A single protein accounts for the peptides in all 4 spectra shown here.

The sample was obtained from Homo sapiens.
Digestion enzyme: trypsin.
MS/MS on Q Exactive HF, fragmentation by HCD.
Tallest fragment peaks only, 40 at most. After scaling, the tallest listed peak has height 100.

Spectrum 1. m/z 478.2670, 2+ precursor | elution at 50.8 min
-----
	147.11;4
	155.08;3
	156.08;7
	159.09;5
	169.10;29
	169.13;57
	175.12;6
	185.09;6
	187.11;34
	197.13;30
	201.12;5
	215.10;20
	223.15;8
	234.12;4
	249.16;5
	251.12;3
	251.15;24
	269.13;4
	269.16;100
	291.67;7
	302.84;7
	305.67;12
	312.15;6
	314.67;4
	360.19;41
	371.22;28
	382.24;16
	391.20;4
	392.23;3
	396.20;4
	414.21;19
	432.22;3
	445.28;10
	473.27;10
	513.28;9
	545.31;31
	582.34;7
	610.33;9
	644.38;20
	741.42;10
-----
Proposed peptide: VDPVYIHL - secure
Fragment assignments:
-----
	147.11;4 "?"
	155.08;3 "?"
	156.08;7 "?"
	159.09;5 "?"
	169.10;29 "?"
	169.13;57 "internal-PV-CO"
	175.12;6 "?"
	185.09;6 "?"
	187.11;34 "a2"
	197.13;30 "internal-PV"
	201.12;5 "?"
	215.10;20 "b2"
	223.15;8 "?"
	234.12;4 "?"
	249.16;5 "?"
	251.12;3 "?"
	251.15;24 "y2-H2O"
	269.13;4 "?"
	269.16;100 "y2"
	291.67;7 "?"
	302.84;7 "?"
	305.67;12 "?"
	312.15;6 "b3"
	314.67;4 "?"
	360.19;41 "internal-PVY"
	371.22;28 "y6^2+"
	382.24;16 "y3"
	391.20;4 "?"
	392.23;3 "?"
	396.20;4 "?"
	414.21;19 "internal-YIH"
	432.22;3 "?"
	445.28;10 "?"
	473.27;10 "internal-PVYI"
	513.28;9 "internal-VYIH"
	545.31;31 "y4"
	582.34;7 "?"
	610.33;9 "internal-PVYIH"
	644.38;20 "y5"
	741.42;10 "y6"
-----

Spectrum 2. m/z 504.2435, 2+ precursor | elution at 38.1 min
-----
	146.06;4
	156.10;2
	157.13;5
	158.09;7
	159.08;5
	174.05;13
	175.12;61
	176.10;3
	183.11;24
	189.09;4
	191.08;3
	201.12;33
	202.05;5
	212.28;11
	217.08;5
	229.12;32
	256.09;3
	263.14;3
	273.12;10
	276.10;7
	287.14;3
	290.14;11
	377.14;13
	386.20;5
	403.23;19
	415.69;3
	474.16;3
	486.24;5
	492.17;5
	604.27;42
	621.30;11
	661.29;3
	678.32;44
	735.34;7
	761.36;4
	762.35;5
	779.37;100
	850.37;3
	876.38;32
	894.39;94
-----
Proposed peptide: IDTGW[Dioxidation]LDR - probable
Fragment assignments:
-----
	146.06;4 "?"
	156.10;2 "?"
	157.13;5 "?"
	158.09;7 "y1-NH3"
	159.08;5 "internal-TG"
	174.05;13 "?"
	175.12;61 "y1"
	176.10;3 "?"
	183.11;24 "?"
	189.09;4 "internal-DT-CO"
	191.08;3 "?"
	201.12;33 "a2"
	202.05;5 "?"
	212.28;11 "?"
	217.08;5 "internal-DT"
	229.12;32 "b2"
	256.09;3 "?"
	263.14;3 "?"
	273.12;10 "y2-NH3"
	276.10;7 "internal-GW[Dioxidation]"
	287.14;3 "?"
	290.14;11 "y2"
	377.14;13 "internal-TGW[Dioxidation]"
	386.20;5 "y3-NH3"
	403.23;19 "y3"
	415.69;3 "?"
	474.16;3 "?"
	486.24;5 "?"
	492.17;5 "internal-DTGW[Dioxidation]"
	604.27;42 "y4-NH3"
	621.30;11 "y4"
	661.29;3 "y5-NH3"
	678.32;44 "y5"
	735.34;7 "?"
	761.36;4 "y6-H2O"
	762.35;5 "?"
	779.37;100 "y6"
	850.37;3 "?"
	876.38;32 "y7-H2O"
	894.39;94 "y7"
-----

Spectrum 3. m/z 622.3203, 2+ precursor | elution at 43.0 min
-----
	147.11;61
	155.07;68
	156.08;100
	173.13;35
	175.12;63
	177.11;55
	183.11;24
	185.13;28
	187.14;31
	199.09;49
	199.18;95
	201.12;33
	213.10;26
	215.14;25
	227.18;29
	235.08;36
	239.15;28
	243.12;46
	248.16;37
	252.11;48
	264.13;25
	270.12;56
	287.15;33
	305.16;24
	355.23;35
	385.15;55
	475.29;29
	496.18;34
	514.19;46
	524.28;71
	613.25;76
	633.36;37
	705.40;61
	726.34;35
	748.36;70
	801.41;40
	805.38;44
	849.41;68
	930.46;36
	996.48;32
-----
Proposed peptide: LIQYIVEDGGH - secure
Fragment assignments:
-----
	147.11;61 "?"
	155.07;68 "?"
	156.08;100 "y1"
	173.13;35 "?"
	175.12;63 "?"
	177.11;55 "?"
	183.11;24 "?"
	185.13;28 "?"
	187.14;31 "?"
	199.09;49 "?"
	199.18;95 "a2"
	201.12;33 "?"
	213.10;26 "y2"
	215.14;25 "?"
	227.18;29 "b2"
	235.08;36 "?"
	239.15;28 "?"
	243.12;46 "?"
	248.16;37 "?"
	252.11;48 "y3-H2O"
	264.13;25 "?"
	270.12;56 "y3"
	287.15;33 "?"
	305.16;24 "?"
	355.23;35 "b3"
	385.15;55 "y4"
	475.29;29 "?"
	496.18;34 "y5-H2O"
	514.19;46 "y5"
	524.28;71 "?"
	613.25;76 "y6"
	633.36;37 "?"
	705.40;61 "?"
	726.34;35 "y7"
	748.36;70 "?"
	801.41;40 "?"
	805.38;44 "?"
	849.41;68 "?"
	930.46;36 "?"
	996.48;32 "?"
-----

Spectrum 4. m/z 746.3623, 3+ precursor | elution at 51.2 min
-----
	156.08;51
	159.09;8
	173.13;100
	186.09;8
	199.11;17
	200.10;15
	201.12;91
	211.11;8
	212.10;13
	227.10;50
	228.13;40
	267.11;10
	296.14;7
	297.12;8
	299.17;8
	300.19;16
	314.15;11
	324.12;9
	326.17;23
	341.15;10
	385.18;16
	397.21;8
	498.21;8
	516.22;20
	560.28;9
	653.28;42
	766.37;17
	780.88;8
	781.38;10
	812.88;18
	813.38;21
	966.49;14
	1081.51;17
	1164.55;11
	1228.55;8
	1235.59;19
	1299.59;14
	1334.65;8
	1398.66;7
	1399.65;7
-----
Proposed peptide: SLVQANPEVAM[Oxidation]DSIIHMTQH - secure
Fragment assignments:
-----
	156.08;51 "y1"
	159.09;8 "?"
	173.13;100 "a2"
	186.09;8 "internal-AN"
	199.11;17 "internal-PE-CO"
	200.10;15 "internal-QA"
	201.12;91 "b2"
	211.11;8 "?"
	212.10;13 "internal-NP"
	227.10;50 "internal-PE"
	228.13;40 "internal-VQ"
	267.11;10 "y2-NH3"
	296.14;7 "?"
	297.12;8 "?"
	299.17;8 "internal-VQA"
	300.19;16 "b3"
	314.15;11 "internal-QAN"
	324.12;9 "?"
	326.17;23 "internal-PEV"
	341.15;10 "internal-NPE"
	385.18;16 "y3"
	397.21;8 "internal-PEVA"
	498.21;8 "y4-H2O"
	516.22;20 "y4"
	560.28;9 "?"
	653.28;42 "y5"
	766.37;17 "y6"
	780.88;8 "y14-CH4SO^2+"
	781.38;10 "y14-CH4SO^2+ isotope"
	812.88;18 "y14^2+"
	813.38;21 "y14^2+ isotope"
	966.49;14 "y8"
	1081.51;17 "y9"
	1164.55;11 "y10-CH4SO"
	1228.55;8 "y10"
	1235.59;19 "y11-CH4SO"
	1299.59;14 "y11"
	1334.65;8 "y12-CH4SO"
	1398.66;7 "y12"
	1399.65;7 "?"
-----

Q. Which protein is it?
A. Acetyl-CoA carboxylase 1 (ACACA, Q13085).